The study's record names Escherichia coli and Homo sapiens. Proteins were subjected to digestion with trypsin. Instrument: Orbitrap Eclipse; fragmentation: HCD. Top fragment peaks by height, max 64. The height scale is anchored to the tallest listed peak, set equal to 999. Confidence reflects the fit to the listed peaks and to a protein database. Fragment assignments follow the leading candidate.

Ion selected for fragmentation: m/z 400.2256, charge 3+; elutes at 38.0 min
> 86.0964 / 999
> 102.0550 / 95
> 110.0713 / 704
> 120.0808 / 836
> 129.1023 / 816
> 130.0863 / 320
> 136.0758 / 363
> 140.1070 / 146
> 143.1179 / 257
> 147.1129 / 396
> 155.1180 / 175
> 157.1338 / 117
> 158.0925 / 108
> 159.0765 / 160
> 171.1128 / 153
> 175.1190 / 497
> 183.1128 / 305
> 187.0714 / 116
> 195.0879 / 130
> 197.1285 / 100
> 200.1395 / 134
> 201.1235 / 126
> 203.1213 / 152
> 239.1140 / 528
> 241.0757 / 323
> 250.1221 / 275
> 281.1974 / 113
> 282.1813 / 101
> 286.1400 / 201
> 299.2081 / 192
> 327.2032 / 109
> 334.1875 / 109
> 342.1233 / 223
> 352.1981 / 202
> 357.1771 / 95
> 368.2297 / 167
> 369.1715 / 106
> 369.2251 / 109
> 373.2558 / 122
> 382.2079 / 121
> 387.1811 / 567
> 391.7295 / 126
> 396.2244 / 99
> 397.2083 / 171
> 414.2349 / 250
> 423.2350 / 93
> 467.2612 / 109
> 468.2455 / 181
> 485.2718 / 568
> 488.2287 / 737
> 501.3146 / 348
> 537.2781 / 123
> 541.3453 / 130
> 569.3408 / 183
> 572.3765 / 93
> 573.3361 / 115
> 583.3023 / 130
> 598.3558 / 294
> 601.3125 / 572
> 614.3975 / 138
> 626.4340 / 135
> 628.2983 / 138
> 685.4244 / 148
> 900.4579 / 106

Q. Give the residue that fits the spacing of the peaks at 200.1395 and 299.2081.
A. The residue mass of valine (V) is 99.0684, which matches the gap of 99.0686.

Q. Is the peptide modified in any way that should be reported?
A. No modifications to list.

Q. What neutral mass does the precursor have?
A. 1197.655 Da [(m/z − 1.00728) × 3].

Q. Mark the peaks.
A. immonium L/I 86.0964; immonium H 110.0713; y1-H2O 129.1023; y1-NH3 130.0863; internal AV-CO 143.1179; y1 147.1129; internal DA-CO 159.0765; internal AV 171.1128; b2-NH3 183.1128; internal DA 187.0714; b2 200.1395; internal TH 239.1140; internal HC 241.0757; y2 250.1221; b3-H2O 281.1974; b3-NH3 282.1813; internal AVD 286.1400; b3 299.2081; internal LTH-H2O 334.1875; internal THC 342.1233; internal LTH 352.1981; internal AVDA 357.1771; y3-H2O 369.1715; y3 387.1811; b4-H2O 396.2244; b4-NH3 397.2083; b4 414.2349; b5-H2O 467.2612; b5-NH3 468.2455; b5 485.2718; y4 488.2287; y5-H2O 583.3023; b6 598.3558; y5 601.3125; y8 900.4579

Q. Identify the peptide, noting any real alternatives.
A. KAVDALLTHCK - 0.99